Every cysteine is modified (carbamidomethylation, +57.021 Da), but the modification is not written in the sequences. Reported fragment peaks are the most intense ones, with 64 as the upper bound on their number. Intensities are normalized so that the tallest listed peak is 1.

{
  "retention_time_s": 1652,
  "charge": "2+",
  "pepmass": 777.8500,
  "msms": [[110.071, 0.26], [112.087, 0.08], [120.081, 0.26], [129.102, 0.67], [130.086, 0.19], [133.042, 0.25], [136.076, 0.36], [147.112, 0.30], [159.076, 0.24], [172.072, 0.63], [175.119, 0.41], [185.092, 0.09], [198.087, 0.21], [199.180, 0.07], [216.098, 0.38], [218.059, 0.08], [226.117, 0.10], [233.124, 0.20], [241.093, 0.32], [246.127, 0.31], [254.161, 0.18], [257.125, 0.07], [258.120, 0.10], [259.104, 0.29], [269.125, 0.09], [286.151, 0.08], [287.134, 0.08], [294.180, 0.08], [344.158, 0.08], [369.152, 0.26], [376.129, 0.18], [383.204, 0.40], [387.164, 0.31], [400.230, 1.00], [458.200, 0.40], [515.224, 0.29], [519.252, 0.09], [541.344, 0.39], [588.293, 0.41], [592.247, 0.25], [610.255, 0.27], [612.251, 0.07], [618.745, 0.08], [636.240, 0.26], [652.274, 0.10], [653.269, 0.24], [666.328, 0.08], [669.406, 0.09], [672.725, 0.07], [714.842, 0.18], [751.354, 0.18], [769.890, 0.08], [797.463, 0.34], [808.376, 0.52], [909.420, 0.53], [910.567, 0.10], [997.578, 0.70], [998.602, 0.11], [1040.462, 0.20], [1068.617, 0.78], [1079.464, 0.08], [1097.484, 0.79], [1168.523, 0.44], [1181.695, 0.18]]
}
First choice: (carb)-GASQAGMTGYGMPRQ (high)
Elemental formula: C62H99N21O22S2
Monoisotopic mass: 1553.6715 Da
Precursor error: +9.0 ppm
Backbone bonds with an ion: 10 of 14
Identified fragments: 112.087 = immonium R-NH3, 136.076 = immonium Y, 159.076 = int(AS), 172.072 = b(2), 198.087 = int(SQ-H2O), 216.098 = int(SQ), 241.093 = b(3)-H2O, 254.161 = int(PR), 257.125 = int(QAG), 259.104 = b(3), 269.125 = int(ASQ-H2O), 286.151 = y(2)-NH3, 287.134 = int(ASQ), 344.158 = int(SQAG), 369.152 = b(4)-H2O, 383.204 = y(3)-NH3, 387.164 = b(4), 400.230 = y(3), 458.200 = b(5), 515.224 = b(6), 588.293 = y(5), 751.354 = y(6), 808.376 = y(7), 909.420 = y(8), 1040.462 = y(9), 1097.484 = y(10), 1168.523 = y(11)

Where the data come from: Taxon: Homo sapiens. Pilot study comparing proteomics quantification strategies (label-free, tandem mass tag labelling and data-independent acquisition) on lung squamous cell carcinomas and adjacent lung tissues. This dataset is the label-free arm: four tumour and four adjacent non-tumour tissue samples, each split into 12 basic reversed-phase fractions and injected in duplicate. The method of fragmentation was HCD.